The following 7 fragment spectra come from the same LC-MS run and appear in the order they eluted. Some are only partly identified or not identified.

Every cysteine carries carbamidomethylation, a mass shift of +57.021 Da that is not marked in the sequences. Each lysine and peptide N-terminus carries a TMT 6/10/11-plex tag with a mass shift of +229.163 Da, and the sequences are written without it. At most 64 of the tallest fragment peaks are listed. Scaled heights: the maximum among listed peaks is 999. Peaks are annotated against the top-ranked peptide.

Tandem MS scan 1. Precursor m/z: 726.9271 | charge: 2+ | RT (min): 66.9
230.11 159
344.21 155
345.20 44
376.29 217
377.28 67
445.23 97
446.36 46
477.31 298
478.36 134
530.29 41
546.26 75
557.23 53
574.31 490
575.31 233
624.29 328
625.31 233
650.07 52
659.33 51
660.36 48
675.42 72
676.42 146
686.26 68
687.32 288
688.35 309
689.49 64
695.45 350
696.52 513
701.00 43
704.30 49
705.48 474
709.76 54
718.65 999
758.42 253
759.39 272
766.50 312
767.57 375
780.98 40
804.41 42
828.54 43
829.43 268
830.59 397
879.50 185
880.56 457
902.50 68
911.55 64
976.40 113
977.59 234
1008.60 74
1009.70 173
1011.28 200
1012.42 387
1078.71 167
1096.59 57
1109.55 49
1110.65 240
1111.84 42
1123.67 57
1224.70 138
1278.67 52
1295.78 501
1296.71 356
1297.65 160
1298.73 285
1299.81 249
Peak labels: 376.29: y1 +K | 477.31: y2 +T | 624.29: y3 +F | 695.45: y4 +A | 766.50: y5 +A | 879.50: y6 +L | 1008.60: y7 +E | 1109.55: y8 +T | 344.21: b1 +N | 445.23: b2 +T | 574.31: b3 +E | 687.32: b4 +L | 758.42: b5 +A | 829.43: b6 +A | 976.40: b7 +F | 557.23: b3-NH3 | 546.26: a3 | 659.33: a4 | 377.28: y1 13C | 575.31: b3 13C
Best candidate: NTELAAFTK (confidence 99%)
Mods: only the fixed ones
Monoisotopic mass: 1451.8390 Da
Explained intensity: 31%
Source protein: Protein S100-A11 (S100A11, P31949)
Organism: Homo sapiens
Cleavage: one end was not made by the enzyme

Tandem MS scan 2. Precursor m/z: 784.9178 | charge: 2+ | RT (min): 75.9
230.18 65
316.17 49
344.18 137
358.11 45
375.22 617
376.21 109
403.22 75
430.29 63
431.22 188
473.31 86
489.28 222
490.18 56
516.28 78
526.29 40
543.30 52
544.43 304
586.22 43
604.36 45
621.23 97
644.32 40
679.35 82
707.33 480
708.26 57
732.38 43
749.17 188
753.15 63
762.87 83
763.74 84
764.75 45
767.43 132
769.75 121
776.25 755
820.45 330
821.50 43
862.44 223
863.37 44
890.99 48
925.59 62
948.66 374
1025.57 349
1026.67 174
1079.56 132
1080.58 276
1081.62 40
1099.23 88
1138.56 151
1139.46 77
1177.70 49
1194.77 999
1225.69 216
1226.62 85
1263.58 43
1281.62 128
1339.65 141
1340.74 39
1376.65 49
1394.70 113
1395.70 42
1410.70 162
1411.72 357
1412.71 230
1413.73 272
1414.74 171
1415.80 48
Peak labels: 375.22: y3 +SLR | 621.23: y5 +MN[+0.9840] | 862.44: y7 +LQ | 1025.57: y8 +Y | 1138.56: y9 +L | 1225.69: y10 +S | 344.18: b1 +N | 431.22: b2 +S | 544.43: b3 +L | 707.33: b4 +Y | 820.45: b5 +L | 948.66: b6 +Q | 1079.56: b7 +M | 1194.77: b8 +N[+0.9840] | 1281.62: b9 +S | 1394.70: b10 +L | 358.11: y3-NH3 | 473.31: y4-NH3 | 732.38: y6-NH3 | 526.29: b3-H2O | 1177.70: b8-NH3 | 1263.58: b9-H2O | 1376.65: b10-H2O | 316.17: a1 | 403.22: a2 | 516.28: a3 | 679.35: a4 | 776.25: p-H2O++ | 376.21: y3 13C | 708.26: b4 13C | 821.50: b5 13C | 863.37: y7 13C | 1026.67: y8 13C | 1139.46: y9 13C | 1226.62: y10 13C | 1395.70: b10 13C
Best candidate: NSLYLQMN[+0.9840]SLR (confidence 99%)
Mods: deamidation on N8
Monoisotopic mass: 1567.8231 Da
Explained intensity: 68%

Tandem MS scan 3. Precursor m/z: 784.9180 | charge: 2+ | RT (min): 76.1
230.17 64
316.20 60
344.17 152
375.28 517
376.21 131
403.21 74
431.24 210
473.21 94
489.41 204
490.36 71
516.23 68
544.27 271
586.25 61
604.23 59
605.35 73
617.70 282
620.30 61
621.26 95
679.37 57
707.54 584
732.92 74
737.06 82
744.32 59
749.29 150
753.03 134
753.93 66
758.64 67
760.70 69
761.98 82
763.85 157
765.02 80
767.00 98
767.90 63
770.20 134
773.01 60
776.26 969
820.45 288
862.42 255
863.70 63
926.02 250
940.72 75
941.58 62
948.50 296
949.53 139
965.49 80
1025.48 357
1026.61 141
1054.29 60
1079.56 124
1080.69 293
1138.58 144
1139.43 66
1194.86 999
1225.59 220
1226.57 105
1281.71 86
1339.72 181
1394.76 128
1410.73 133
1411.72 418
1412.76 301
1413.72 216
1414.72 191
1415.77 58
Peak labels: 621.26: y5 | 749.29: y6 +Q | 862.42: y7 +L | 1025.48: y8 +Y | 1138.58: y9 +L | 1225.59: y10 +S | 344.17: b1 +N | 431.24: b2 +S | 544.27: b3 +L | 707.54: b4 +Y | 820.45: b5 +L | 948.50: b6 +Q | 1079.56: b7 +M | 1281.71: b9 +N[+0.9840]S | 1394.76: b10 +L | 473.21: y4-NH3 | 604.23: y5-NH3 | 316.20: a1 | 403.21: a2 | 516.23: a3 | 679.37: a4 | 375.28: y3 or y6++ | 776.26: p-H2O++ | 949.53: b6 13C | 1026.61: y8 13C | 1139.43: y9 13C | 1226.57: y10 13C
Best candidate: NSLYLQMN[+0.9840]SLR (confidence 99%)
Mods: deamidation on N8
Monoisotopic mass: 1567.8231 Da
Explained intensity: 51%

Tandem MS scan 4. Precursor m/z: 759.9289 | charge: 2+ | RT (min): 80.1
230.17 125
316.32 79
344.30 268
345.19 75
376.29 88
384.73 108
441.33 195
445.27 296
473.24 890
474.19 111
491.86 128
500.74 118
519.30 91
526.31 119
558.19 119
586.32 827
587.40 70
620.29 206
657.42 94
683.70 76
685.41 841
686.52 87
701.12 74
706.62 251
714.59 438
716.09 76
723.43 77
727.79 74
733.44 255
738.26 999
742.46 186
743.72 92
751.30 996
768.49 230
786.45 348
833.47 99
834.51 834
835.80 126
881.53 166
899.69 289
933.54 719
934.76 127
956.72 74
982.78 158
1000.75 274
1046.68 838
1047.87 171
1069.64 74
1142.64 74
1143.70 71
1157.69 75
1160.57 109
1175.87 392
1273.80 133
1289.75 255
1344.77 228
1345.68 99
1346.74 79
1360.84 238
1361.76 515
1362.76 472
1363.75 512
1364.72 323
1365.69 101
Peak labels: 519.30: y4 | 620.29: y5 +T | 733.44: y6 +L | 834.51: y7 +T | 933.54: y8 +V | 1046.68: y9 +L | 1175.87: y10 +E | 344.30: b1 +N | 473.24: b2 +E | 586.32: b3 +L | 685.41: b4 +V | 786.45: b5 +T | 899.69: b6 +L | 1000.75: b7 +T | 1160.57: b8 +C | 1273.80: b9 +L | 1344.77: b10 +A | 1157.69: y10-H2O | 768.49: b5-H2O | 881.53: b6-H2O | 1142.64: b8-H2O | 316.32: a1 | 445.27: a2 | 657.42: a4 | 751.30: p-H2O++ | 474.19: b2 13C | 587.40: b3 13C | 686.52: b4 13C | 1047.87: y9 13C | 1345.68: b10 13C
Best candidate: NELVTLTCLAR (confidence 99%)
Mods: only the fixed ones
Monoisotopic mass: 1517.8439 Da
Explained intensity: 60%
Cleavage: one end was not made by the enzyme

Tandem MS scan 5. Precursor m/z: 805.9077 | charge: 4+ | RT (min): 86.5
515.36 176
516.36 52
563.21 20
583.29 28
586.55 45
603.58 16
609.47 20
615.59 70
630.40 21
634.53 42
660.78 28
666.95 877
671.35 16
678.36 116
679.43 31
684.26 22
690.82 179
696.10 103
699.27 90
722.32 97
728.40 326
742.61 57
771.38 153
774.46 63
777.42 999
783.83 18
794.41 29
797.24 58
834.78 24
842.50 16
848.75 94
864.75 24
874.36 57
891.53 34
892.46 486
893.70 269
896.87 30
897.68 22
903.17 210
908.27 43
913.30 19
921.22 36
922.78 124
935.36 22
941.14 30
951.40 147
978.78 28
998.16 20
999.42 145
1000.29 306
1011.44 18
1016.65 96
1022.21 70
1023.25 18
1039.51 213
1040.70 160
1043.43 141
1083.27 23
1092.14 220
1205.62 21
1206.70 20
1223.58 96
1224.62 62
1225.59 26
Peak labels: 515.36: y4 | 630.40: y5 +N[+0.9840] | 690.82: y9++ | 922.78: y14++ | 951.40: y15++ +G | 999.42: y16++ +P | 666.95: y16+++ | 1043.43: y17++ +S | 696.10: y17+++ | 728.40: y18+++ +P | 848.75: y21+++ +VDF | 678.36: b3 +WFD | 777.42: b4 +V | 892.46: b5 +D | 1039.51: b6 +F | 1223.58: b8 +PS | 903.17: b20+++ | 516.36: y4 13C | 679.43: b3 13C | 1040.70: b6 13C | 1224.62: b8 13C
Best candidate: WFDVDFPSPGPHGGDKETYN[+0.9840]NIIR (confidence 65%); WFDVDFPSPGPHGGDKETYNN[+0.9840]IIR (confidence 30%)
Same sequence; the site is what is uncertain.
Source protein: Mucin-5AC (MUC5AC, P98088)
Organism: Homo sapiens

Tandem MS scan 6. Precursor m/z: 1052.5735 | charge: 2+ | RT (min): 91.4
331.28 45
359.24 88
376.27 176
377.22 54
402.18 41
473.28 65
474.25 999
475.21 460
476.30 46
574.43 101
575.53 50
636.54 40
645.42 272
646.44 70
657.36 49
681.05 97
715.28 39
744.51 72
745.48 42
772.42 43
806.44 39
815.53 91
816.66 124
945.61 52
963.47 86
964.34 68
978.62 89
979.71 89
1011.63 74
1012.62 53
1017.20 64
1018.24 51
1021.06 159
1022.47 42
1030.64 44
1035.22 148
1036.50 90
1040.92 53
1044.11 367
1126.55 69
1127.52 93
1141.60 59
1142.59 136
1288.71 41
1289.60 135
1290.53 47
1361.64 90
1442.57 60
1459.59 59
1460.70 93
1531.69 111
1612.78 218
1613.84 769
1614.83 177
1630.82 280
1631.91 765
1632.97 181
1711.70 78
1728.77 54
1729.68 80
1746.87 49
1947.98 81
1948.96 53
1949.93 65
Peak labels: 376.27: y1 +K | 574.43: y3 +VV | 645.42: y4 +A | 744.51: y5 +V | 815.53: y6 +A | 978.62: y7 +Y | 1141.60: y8 +Y | 1288.71: y9 +F | 1630.82: y12 +P[+15.9949]QT | 359.24: b1 +E | 474.25: b2 +D | 715.28: b4 +P[+15.9949]Q | 963.47: b6 +TF | 1126.55: b7 +Y | 1289.60: b8 +Y | 1459.59: b10 +AV | 1728.77: b13 +AVV | 1613.84: y12-NH3 | 1442.57: b10-NH3 | 1612.78: b12-NH3 | 1711.70: b13-NH3 | 331.28: a1 | 377.22: y1 13C | 575.53: y3 13C | 646.44: y4 13C | 745.48: y5 13C | 964.34: b6 13C | 1290.53: b8 13C | 1614.83: y12-NH3 13C
Best candidate: EDP[+15.9949]QTFYYAVAVVK (confidence 70%)

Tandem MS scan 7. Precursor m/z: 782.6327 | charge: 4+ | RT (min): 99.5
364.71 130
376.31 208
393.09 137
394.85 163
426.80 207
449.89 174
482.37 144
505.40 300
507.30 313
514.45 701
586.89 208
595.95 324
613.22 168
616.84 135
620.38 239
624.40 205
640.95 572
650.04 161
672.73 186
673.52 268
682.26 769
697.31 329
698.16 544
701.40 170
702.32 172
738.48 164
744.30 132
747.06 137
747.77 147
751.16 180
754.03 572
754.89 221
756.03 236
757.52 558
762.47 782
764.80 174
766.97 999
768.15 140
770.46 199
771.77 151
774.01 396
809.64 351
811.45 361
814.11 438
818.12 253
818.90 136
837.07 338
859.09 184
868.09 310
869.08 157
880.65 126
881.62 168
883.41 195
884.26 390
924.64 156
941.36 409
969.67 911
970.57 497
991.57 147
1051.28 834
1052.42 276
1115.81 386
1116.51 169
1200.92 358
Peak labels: 376.31: y1 +K | 507.30: y2 +M | 620.38: y3 +L | 757.52: y4 +H | 991.57: y6 +AY | 754.03: y10++ | 818.12: y11++ +Q | 883.41: y12++ +M | 941.36: y13++ +D | 969.67: y14++ +G | 1051.28: y15++ +Y | 1115.81: y16++ +E | 744.30: y16+++ | 1200.92: y18++ +GI | 613.22: b3 +M[+15.9949]VH | 364.71: b4++ +N[+0.9840] | 449.89: b6++ +GI | 514.45: b7++ +E | 595.95: b8++ +Y | 624.40: b9++ +G | 747.77: b11++ +DM | 811.45: b12++ +Q | 868.09: b13++ +L | 924.64: b14++ +I | 837.07: b19+++ | 859.09: b13-H2O++
Best candidate: M[+15.9949]VHN[+0.9840]GIEYGDMQLICEAYHLMK (confidence 85%); MVH[+15.9949]N[+0.9840]GIEYGDMQLICEAYHLMK (confidence 10%)
Same sequence; the site is what is uncertain.
Mods: oxidation on M1 and deamidation on N4
Monoisotopic mass: 3126.5053 Da
Explained intensity: 44%
Source protein: 6-phosphogluconate dehydrogenase, decarboxylating (PGD, P52209)
Organism: Homo sapiens

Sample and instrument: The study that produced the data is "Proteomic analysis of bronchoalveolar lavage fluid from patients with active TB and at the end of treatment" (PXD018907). The biological material was derived from Homo sapiens. BALF supernatant filtered, concentrated, albumin/IgG depleted, acetone precipitated, FASP trypsin digestion, TMT 10-plex labelling, pooled, C18 StageTip high-pH fractionation (10 fractions); nanoLC C18, Orbitrap Fusion Lumos, positive DDA SPS-MS3. Experimental condition: material: bronchoalveolar lavage fluid supernatant; mixed groups: active TB pretreatment and end of treatment in one TMT set; extract: albumin and IgG depleted, C18 StageTip fractionated peptides; fraction: fraction 6. Protease used: trypsin. Which instrument and fragmentation? Orbitrap Fusion Lumos and CID. Fragments were measured at unit resolution, so match them within 0.5 m/z.